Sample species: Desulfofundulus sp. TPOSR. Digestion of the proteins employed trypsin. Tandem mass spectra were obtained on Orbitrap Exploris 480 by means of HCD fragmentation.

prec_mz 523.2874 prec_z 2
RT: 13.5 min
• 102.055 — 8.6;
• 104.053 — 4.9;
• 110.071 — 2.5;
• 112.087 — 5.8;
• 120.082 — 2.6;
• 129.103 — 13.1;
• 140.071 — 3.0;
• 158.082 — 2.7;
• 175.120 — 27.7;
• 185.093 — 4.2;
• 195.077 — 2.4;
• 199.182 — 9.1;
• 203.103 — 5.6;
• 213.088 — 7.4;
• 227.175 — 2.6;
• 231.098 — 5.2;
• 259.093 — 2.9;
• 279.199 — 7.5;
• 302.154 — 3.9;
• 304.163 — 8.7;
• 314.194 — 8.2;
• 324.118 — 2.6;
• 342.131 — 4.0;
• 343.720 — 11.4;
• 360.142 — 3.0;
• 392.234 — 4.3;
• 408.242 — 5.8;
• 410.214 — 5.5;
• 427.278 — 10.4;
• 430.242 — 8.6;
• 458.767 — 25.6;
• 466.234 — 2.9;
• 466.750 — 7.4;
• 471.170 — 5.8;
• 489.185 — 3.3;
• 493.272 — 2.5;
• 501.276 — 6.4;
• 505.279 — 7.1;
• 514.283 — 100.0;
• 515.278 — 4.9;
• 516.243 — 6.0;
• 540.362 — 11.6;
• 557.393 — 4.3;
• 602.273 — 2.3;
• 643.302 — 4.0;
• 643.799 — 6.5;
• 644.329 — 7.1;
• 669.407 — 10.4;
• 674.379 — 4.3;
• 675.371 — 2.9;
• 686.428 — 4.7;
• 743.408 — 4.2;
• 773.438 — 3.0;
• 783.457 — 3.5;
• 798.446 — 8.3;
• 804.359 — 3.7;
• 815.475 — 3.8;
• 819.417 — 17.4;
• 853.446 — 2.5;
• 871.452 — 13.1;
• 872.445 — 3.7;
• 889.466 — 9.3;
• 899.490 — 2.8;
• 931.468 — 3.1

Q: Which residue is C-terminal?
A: Arginine (R).

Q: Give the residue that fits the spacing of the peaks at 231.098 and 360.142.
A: Gap 129.044: glutamate (E), residue mass 129.043.

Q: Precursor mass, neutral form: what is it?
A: It is 1044.560 Da, since (m/z − 1.00728) × 2 gives that value.

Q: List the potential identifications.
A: {"ETEELIRR": 0.99}

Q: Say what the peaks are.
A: 102.06 = a1 | 112.09 = R-NH3 immonium | 175.12 = y1 | 199.18 = int(LI-CO) | 203.10 = a2 | 213.09 = b2-H2O | 227.18 = int(LI) | 231.10 = b2 | 259.09 = int(EE) | 279.20 = y4++ | 314.19 = y2-NH3 | 342.13 = b3-H2O | 343.72 = y5++ | 360.14 = b3 | 408.24 = y6++ | 427.28 = y3-NH3 | 458.77 = y7++ | 471.17 = b4-H2O | 489.19 = b4 | 514.28 = prec-H2O++ | 540.36 = y4-NH3 | 557.39 = y4 | 602.27 = b5 | 669.41 = y5-NH3 | 686.43 = y5 | 798.45 = y6-NH3 | 815.48 = y6 | 853.45 = b7-H2O | 871.45 = b7 | 899.49 = y7-NH3

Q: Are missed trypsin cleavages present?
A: 1 skipped, after R7.